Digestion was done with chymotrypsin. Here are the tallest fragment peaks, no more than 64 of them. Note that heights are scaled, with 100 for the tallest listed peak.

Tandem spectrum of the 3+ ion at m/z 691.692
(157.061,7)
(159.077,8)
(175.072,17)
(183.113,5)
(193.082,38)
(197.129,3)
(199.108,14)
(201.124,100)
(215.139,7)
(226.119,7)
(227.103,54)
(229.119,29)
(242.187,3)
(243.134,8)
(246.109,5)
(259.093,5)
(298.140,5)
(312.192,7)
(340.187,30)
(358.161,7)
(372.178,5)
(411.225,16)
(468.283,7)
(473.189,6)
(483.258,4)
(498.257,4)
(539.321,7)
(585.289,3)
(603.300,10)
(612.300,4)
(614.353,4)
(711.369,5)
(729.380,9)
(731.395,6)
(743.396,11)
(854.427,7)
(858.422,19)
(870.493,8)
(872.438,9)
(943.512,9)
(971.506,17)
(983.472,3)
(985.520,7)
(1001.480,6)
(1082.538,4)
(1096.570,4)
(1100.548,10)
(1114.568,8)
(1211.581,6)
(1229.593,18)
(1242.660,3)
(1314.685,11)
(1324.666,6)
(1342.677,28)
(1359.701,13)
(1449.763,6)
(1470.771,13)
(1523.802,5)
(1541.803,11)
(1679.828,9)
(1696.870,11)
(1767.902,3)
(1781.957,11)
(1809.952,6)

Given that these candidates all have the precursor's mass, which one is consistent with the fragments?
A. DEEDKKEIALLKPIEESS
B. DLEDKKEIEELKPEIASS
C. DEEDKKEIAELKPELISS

B, namely DLEDKKEIEELKPEIASS. Per candidate, the matched b and y ions number 1 for A, 15 for B and 2 for C.

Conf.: secure, 99%
Assignments: int. AS 159.077 | y2-H2O 175.072 | y2 193.082 | int. PE-CO 199.108 | a2 201.124 | int. LE-CO 215.139 | int. PE 227.103 | b2 229.119 | int. LK 242.187 | int. LE 243.134 | y3-H2O 246.109 | int. EE 259.093 | int. PEI 340.187 | b3 358.161 | int. EIE 372.178 | int. PEIA 411.225 | int. ELKP 468.283 | b4 473.189 | int. PEIAS 498.257 | y6-H2O 585.289 | y6 603.300 | b6-H2O 711.369 | b6 729.380 | y7 731.395 | b7 858.422 | a8 943.512 | b8 971.506 | b9-H2O 1082.538 | b9 1100.548 | b10-H2O 1211.581 | b10 1229.593 | a11 1314.685 | b11-H2O 1324.666 | b11 1342.677 | b12 1470.771 | b14-NH3 1679.828 | b14 1696.870 | a15 1781.957 | b15 1809.952